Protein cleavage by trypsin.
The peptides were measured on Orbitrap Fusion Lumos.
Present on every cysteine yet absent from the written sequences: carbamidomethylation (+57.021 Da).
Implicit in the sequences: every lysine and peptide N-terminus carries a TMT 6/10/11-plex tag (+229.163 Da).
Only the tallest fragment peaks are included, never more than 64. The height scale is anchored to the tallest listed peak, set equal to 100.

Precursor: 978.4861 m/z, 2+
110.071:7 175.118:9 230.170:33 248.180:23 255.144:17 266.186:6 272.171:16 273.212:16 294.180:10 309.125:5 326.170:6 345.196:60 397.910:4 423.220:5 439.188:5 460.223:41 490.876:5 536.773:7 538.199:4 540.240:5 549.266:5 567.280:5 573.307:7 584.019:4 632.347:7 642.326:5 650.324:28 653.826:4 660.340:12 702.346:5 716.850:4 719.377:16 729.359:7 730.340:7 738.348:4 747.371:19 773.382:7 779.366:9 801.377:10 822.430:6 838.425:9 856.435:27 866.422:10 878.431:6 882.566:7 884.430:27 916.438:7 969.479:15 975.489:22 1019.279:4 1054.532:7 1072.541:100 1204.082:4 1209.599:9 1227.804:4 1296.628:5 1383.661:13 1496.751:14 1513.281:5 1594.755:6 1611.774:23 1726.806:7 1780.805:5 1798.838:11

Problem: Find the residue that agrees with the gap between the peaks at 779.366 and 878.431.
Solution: Delta = 99.065; match: valine (V) (residue mass 99.068).

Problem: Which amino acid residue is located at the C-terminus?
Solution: R = arginine.

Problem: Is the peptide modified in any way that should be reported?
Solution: Yes, it bears deamidation on N1.

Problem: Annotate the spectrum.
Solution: y1 +R (175.118), y2 +P (272.171), y6 (650.324), y7 +E (779.366), y8 +V (878.431), y9 +P (975.489), y10 +P (1072.541), y10^2+ (536.773), y11 +H (1209.599), y12 +S (1296.628), y13 +S (1383.661), y14 +I (1496.751), y15 +D (1611.774), b1 +N(+0.98) (345.196), b2 +D (460.223), b3 +I (573.307), b4 +S (660.340), b5 +S (747.371), b6 +H (884.430), b10^2+ (653.826), y2-NH3 (255.144), y10-H2O (1054.532), y15-NH3 (1594.755), b4-H2O (642.326), b5-H2O (729.359), b5-NH3 (730.340), b6-H2O (866.422), b12-H2O^2+ (716.850), a4 (632.347), a5 (719.377), a6 (856.435), parent-H2O^2+ (969.479), int. PPV (294.180), int. PVE (326.170), int. PPVE (423.220), int. PPVEGS (567.280), immonium H (110.071), tag ion (230.170)

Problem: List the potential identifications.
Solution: N(+0.98)DISSHPPVEGSYAPR, probability 99%